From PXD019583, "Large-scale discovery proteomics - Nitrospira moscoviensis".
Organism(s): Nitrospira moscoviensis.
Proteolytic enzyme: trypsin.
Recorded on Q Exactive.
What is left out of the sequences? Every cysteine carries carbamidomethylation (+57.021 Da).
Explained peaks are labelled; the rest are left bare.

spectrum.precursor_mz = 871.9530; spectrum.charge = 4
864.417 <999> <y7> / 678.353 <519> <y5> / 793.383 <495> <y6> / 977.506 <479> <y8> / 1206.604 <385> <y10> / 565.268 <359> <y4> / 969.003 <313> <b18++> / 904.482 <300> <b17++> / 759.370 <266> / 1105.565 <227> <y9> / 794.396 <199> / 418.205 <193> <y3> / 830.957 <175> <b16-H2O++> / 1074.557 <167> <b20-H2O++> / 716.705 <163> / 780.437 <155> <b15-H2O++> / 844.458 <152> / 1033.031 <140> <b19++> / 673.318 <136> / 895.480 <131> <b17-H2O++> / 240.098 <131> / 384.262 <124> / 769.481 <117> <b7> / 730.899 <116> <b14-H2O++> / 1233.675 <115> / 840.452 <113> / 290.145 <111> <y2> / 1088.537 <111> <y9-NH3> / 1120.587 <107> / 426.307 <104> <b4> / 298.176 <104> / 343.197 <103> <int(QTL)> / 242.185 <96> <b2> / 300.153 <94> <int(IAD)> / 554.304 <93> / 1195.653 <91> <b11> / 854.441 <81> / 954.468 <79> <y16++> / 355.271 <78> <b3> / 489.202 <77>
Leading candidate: KILATEIMSAHPVSVTEEQTLTQIADLFQDR (99%)
Modifications: none
Calculated mass: 3483.7919 Da
Precursor mass error: -2.6 ppm
Bonds covered: 18 of 30
Protein match: CBS domain-containing protein (NITMOv2_3858, A0A0K2GH08)